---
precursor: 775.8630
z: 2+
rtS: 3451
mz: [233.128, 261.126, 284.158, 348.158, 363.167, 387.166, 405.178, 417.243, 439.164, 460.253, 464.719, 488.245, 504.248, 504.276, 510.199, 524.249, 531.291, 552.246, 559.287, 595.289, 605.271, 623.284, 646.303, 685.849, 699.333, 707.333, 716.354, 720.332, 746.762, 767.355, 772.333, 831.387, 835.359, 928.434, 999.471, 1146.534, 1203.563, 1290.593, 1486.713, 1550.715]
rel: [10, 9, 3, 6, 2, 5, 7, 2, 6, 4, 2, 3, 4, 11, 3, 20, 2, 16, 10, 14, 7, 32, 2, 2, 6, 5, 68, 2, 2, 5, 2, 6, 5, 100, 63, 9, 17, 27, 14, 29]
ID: M[Oxidation]LSGFAPDPDSLER, 99%
Mods: oxidation on M1; Molecular formula: C66H103N17O24S; Monoisotopic mass: 1549.7083 Da; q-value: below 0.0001; Neutral mass: 1549.711 Da; Residues the ladder does not order: M1-L2, P9-D10, L12-R14
Assignments: 417.243 y3, 504.276 y4, 716.354 y6, 831.387 y7, 928.434 y8, 464.719 y8^2, 999.471 y9, 1146.534 y10, 1203.563 y11, 1290.593 y12, 261.126 b2, 348.158 b3, 405.178 b4, 552.246 b5, 623.284 b6, 720.332 b7, 835.359 b8, 699.333 y6-NH3, 284.158 b3-CH4SO, 387.166 b4-H2O, 488.245 b5-CH4SO, 559.287 b6-CH4SO, 605.271 b6-H2O, 233.128 a2, 524.249 a5, 595.289 a6, 1550.715 p, 363.167 int SGFA

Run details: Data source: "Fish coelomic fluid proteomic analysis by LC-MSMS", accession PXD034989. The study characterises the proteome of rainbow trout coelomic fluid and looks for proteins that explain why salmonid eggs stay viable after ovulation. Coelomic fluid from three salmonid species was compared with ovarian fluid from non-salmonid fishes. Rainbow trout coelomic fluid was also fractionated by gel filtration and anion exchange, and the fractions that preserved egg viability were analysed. Proteolysis was carried out with trypsin. The measurements were made on timsTOF Pro.